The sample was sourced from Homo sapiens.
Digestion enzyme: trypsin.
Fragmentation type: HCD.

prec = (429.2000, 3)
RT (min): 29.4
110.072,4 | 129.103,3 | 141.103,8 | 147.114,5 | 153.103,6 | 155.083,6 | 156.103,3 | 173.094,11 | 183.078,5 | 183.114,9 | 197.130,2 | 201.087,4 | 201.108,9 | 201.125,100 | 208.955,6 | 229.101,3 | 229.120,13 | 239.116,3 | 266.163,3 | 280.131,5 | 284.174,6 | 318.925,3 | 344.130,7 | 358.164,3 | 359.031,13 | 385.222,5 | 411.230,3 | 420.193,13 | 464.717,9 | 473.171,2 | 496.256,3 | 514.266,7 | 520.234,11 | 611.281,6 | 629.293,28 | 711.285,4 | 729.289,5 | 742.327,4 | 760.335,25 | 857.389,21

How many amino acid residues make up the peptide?
Residues: 11.

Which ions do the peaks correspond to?
147.114 -> y1+ +K; 284.174 -> y2+ +H; 385.222 -> y3+ +T; 514.266 -> y4+ +E; 629.293 -> y5+ +D; 760.335 -> y6+ +M; 857.389 -> y7+ +P; 464.717 -> y8++ +A; 229.120 -> b2+ +DL; 358.164 -> b3+ +E; 129.103 -> y1-H2O+; 266.163 -> y2-H2O+; 496.256 -> y4-H2O+; 611.281 -> y5-H2O+; 742.327 -> y6-H2O+; 420.193 -> y7-H2O++; 520.234 -> y9-H2O++; 201.125 -> a2+; 173.094 -> int(EA-CO); 183.078 -> int(EA-H2O); 201.087 -> int(EA); 201.108 -> int(PM-CO); 229.101 -> int(PM); 239.116 -> int(TH); 344.130 -> int(PMD); 411.230 -> int(LEAP); 473.171 -> int(PMDE); 711.285 -> int(PMDETH); 110.072 -> Imm-H

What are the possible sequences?
1. DLEAPMDETHK 0.99

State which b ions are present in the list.
b2 and b3.

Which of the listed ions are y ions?
y1, y2, y3, y4, y5, y6, y7 and y8.

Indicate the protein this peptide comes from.
Sterile alpha motif domain-containing protein 15 (SAMD15, Q9P1V8), residues 121 to 131.